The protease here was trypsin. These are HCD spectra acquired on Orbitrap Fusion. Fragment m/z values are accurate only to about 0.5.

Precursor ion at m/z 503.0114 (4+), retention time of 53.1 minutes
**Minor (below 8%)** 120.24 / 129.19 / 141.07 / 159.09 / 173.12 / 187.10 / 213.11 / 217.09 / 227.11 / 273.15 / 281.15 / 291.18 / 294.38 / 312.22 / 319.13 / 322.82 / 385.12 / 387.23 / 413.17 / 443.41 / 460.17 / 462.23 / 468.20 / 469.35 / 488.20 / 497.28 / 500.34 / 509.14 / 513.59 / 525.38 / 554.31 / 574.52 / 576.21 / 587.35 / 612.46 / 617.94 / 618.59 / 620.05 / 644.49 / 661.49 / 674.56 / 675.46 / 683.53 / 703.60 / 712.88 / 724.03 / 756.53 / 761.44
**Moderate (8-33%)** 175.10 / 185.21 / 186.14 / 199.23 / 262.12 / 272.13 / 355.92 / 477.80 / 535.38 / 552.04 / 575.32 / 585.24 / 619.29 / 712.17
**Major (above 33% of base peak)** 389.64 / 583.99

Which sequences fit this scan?
LLFNVGQAPDEDEIRHR
Assignment confidence: 99%

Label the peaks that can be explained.
| m/z | ion |
|---|---|
| 175.10 | y1 |
| 312.22 | y2 |
| 468.20 | y3 |
| 355.92 | y5^2 |
| 477.80 | y7^2 |
| 535.38 | y8^2 |
| 583.99 | y9^2 |
| 389.64 | y9^3 |
| 619.29 | y10^2 |
| 712.17 | y12^2 |
| 227.11 | b2 |
| 488.20 | b4 |
| 587.35 | b5 |
| 644.49 | b6 |
| 199.23 | a2 |

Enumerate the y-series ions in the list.
y1, y2, y3, y5, y7, y8, y9, y10 and y12.

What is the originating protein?
Transcriptional regulator, TetR family (Mchl_4471, B7KND0), residues 186 to 202.